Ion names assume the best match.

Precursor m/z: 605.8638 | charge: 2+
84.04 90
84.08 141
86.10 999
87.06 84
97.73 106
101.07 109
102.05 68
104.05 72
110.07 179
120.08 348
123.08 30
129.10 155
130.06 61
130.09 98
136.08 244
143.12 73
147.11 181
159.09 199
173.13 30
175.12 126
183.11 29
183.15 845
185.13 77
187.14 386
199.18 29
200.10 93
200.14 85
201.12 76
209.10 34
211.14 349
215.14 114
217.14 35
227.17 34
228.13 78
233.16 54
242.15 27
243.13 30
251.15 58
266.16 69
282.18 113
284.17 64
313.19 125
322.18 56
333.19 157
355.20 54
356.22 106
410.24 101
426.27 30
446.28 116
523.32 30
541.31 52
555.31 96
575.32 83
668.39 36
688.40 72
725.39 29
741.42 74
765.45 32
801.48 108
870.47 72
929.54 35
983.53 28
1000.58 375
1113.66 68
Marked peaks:
- y1, 147.11
- y2, 333.19
- y3, 446.28
- y4, 575.32
- y5, 688.40
- y6, 801.48
- y7, 929.54
- y8, 1000.58
- y9, 1113.66
- b2, 211.14
- b3, 282.18
- b4, 410.24
- b7, 765.45
- y1-18, 129.10
- y1-17, 130.09
- a2, 183.15
- int IA, 185.13
- int LL-28, 199.18
- int AQ, 200.10
- int LE-28, 215.14
- int LL, 227.17
- int QL, 242.15
- int LE, 243.13
- int IAQ, 313.19
- int LLE, 356.22
- int IAQL, 426.27
- immonium E-18, 84.04
- immonium K-17, 84.08
- immonium L/I, 86.10
- immonium Q, 101.07
- immonium E, 102.05
- immonium W, 159.09
Rank 1: PIAQLLELWK (confidence 99%)
Modified residues: none
Chemical formula: C59H95N13O14
Error: +0.7 ppm
Share of listed intensity explained: 64%
Bond coverage: 9 of 9

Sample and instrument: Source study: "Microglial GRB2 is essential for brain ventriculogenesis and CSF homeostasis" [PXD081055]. organism=Mus musculus. Recorded for this sample: material: whole brain; genotype: microglia-specific Grb2 knockout (Cx3cr1-Cre Grb2 fl/fl); health: hydrocephalus. Proteolytic enzyme: trypsin. Which instrument and fragmentation? Q Exactive Plus and HCD.